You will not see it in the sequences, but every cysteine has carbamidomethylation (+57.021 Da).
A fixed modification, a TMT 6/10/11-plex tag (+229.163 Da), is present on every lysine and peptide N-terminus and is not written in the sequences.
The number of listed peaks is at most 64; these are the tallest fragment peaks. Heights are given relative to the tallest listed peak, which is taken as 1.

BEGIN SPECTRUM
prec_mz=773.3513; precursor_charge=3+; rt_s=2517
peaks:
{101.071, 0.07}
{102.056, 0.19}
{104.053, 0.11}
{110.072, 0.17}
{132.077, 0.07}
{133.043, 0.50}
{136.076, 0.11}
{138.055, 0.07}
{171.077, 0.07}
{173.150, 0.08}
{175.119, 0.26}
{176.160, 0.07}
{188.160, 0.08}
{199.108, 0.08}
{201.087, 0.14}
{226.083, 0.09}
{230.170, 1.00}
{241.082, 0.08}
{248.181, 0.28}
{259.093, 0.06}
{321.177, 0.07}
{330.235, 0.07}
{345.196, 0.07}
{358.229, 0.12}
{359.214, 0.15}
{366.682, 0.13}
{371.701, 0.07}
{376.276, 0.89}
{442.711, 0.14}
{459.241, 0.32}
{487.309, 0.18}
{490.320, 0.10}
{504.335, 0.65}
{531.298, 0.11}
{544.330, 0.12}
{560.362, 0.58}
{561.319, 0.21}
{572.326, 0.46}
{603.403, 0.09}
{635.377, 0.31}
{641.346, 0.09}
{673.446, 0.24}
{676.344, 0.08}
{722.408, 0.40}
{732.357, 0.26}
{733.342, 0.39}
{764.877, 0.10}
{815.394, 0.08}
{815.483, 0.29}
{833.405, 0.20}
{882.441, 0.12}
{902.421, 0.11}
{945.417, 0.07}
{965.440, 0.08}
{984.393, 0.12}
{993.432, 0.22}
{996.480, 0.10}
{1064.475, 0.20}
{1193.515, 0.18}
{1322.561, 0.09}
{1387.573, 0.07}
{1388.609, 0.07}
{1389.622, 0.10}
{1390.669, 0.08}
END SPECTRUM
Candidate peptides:
#1 DNICTCAEENCSMQK (high, 99%)
Mods: only the fixed ones
Error: +4.7 ppm
Cleavages seen: 14 of 14
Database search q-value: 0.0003
Precursor neutral mass: 2317.032 Da
Residues the ladder does not order: none
Fragment annotation:
- imm(Q), 101.071
- imm(E), 102.056
- imm(M), 104.053
- imm(C(cam)), 133.043
- int. AE, 201.087
- intact tag, 230.170
- int. EE-H2O, 241.082
- int. EE, 259.093
- b1, 345.196
- y1, 376.276
- b2, 459.241
- y2-NH3, 487.309
- y2, 504.335
- a3, 544.330
- b3, 572.326
- y3, 635.377
- y4, 722.408
- b4, 732.357
- b5-H2O, 815.394
- b5, 833.405
- y5, 882.441
- a6, 965.440
- b6, 993.432
- y6, 996.480
- b7, 1064.475
- b8, 1193.515
- b9, 1322.561

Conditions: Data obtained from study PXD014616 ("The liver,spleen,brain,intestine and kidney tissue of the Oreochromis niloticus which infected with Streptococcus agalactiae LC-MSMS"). The specimen is from Oreochromis niloticus niloticus. Sample details: fraction: 5. Enzyme used for proteolysis: trypsin. Fragmentation was carried out by HCD, with Q Exactive as the instrument.